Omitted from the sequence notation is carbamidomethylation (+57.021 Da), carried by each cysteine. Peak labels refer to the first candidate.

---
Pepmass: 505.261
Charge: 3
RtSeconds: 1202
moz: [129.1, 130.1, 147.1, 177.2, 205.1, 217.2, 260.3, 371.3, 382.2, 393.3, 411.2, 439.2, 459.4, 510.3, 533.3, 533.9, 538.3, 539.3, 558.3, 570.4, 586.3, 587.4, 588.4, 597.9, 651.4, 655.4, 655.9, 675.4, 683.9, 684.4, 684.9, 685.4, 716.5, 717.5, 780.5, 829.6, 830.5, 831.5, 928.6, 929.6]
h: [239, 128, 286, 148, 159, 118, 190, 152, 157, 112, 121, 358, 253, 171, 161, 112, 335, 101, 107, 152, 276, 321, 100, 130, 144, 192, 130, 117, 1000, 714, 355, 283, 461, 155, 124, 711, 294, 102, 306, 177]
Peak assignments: y1 at 147.1, y2 at 260.3, y4 at 459.4, y5 at 587.4, y6 at 716.5, y7 at 829.6, y8 at 928.6, y9++ at 533.3, y10++ at 597.9, y11++ at 655.4, y12++ at 683.9, b2 at 205.1, b5 at 586.3, y1-H2O at 129.1, y3-NH3 at 371.3, y5-NH3 at 570.4, b7-H2O at 780.5, a2 at 177.2, a5 at 558.3, y5 iso1 at 588.4, y6 iso1 at 717.5, y7 iso1 at 830.5, y8 iso1 at 929.6
Proposed sequence: FGDEHVLEQAQIK
Match confidence: 99%
Mods: none; Elemental formula: C67H104N18O22; Monoisotopic mass: 1512.7573 Da; Cleavages seen: 11 of 12; Protein match: Aminopeptidase (Nmar_0957, A9A2E2); Organism: Nitrosopumilus maritimus; Observed mass: 1512.761 Da

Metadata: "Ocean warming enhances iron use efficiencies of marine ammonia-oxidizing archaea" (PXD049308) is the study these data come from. Taxon: Nitrosopumilus maritimus SCM1. The proteins were cleaved with trypsin. The instrument used was Orbitrap Fusion. Expect fragment mass errors of up to 0.5 m/z.